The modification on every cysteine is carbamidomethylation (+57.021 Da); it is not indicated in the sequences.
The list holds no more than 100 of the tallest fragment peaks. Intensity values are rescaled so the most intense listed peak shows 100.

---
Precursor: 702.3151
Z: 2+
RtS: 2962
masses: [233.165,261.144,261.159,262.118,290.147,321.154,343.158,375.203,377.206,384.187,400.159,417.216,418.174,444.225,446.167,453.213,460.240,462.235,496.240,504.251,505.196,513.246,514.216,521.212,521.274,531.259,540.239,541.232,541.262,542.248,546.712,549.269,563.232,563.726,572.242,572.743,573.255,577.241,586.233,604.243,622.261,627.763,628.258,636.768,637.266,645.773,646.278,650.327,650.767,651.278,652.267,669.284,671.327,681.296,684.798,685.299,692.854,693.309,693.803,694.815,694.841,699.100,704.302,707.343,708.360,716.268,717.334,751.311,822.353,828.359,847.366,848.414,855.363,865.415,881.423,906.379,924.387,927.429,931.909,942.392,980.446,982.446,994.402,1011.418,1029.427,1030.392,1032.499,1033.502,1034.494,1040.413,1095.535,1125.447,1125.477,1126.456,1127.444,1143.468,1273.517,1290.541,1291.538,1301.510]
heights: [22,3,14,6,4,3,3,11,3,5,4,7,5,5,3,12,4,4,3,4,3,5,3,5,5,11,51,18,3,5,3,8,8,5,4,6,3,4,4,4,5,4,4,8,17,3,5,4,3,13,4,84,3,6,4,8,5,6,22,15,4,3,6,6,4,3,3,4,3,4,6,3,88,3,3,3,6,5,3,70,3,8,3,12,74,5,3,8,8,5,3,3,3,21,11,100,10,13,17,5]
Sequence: LFNSSWESYDR
Confidence in the match: 0.99
PTMs: none; Precursor mass error: +0.2 ppm; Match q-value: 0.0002
Explained peaks: a2 (233.165); b2 (261.159); internal FN (262.118); y2 (290.147); b3 (375.203); b4-H2O (444.225); y3 (453.213); b4 (462.235); a5 (521.274); b5-H2O (531.259); y4 (540.239); b5 (549.269); y9-H2O^2+ (563.232); y9-NH3^2+ (563.726); y9^2+ (572.242); y9^2+ isotope (572.743); y10-H2O^2+ (636.768); y10-NH3^2+ (637.266); y10^2+ (645.773); y5-H2O (651.278); y5 (669.284); precursor-H2O^2+ (693.309); precursor-NH3^2+ (693.803); b6-H2O (717.334); b7-NH3 (847.366); y6 (855.363); y7-H2O (924.387); y7 (942.392); y8-H2O (1011.418); y8 (1029.427); y9-H2O (1125.447); y9-NH3 (1126.456); y9 (1143.468); y10-NH3 (1273.517); y10 (1290.541); y10 isotope (1291.538)

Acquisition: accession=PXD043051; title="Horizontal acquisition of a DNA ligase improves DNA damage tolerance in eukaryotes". The biological material was derived from Adineta vaga. Sample details: material: whole animal soluble protein extract. Protein digestion was performed with trypsin. Instrument = timsTOF Pro.